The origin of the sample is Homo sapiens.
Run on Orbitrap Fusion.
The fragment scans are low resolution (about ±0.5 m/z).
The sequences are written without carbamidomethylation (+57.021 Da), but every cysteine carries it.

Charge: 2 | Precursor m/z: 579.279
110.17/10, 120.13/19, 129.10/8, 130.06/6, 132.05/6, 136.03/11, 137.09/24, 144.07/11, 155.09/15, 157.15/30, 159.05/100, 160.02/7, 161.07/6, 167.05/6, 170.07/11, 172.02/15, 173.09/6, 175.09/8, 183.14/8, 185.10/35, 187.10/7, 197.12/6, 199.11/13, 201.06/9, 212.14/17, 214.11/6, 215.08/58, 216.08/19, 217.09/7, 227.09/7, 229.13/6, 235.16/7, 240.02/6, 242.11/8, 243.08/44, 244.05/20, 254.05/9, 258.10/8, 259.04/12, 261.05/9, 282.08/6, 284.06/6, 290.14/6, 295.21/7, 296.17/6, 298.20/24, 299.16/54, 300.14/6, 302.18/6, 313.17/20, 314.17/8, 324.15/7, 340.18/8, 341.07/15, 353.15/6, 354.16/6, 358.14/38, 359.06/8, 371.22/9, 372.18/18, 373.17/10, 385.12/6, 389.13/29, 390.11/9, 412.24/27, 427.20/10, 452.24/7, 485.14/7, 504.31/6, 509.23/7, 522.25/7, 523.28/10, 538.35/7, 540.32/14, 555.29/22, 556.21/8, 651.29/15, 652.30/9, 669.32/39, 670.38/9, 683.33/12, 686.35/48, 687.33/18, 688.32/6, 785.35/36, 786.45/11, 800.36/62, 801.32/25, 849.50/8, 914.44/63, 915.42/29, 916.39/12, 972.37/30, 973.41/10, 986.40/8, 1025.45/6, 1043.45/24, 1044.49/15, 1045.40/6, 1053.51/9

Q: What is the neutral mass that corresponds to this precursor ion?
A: Subtract 1.00728 from the m/z and multiply the result by 2: 1156.543 Da.

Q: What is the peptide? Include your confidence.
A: NGWMEQISGK[Label:13C(6)15N(2)]
Posterior probability: 0.99

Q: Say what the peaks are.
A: W immonium (159.05) | y7 (800.36) | y3 (299.16) | y6 (669.32) | b3 (358.14) | y4 (412.24) | y7 iso1 (801.32) | y1-H2O (137.09) | y9 (1043.45) | y2 (212.14) | y1 (155.09) | y9 iso1 (1044.49) | b2 (172.02) | b3-NH3 (341.07) | y6-H2O (651.29) | y5 (540.32) | a2 (144.07) | y5-NH3 (523.28) | y6 iso1 (670.38) | b3-H2O (340.18) | b3 iso1 (359.06) | y3-NH3 (282.08) | y9-H2O (1025.45)

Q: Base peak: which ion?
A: The peak at m/z 159.05 is assigned to W immonium, which represents the immonium ion of tryptophan.

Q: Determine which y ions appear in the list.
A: y1, y2, y3, y4, y5, y6, y7 and y9.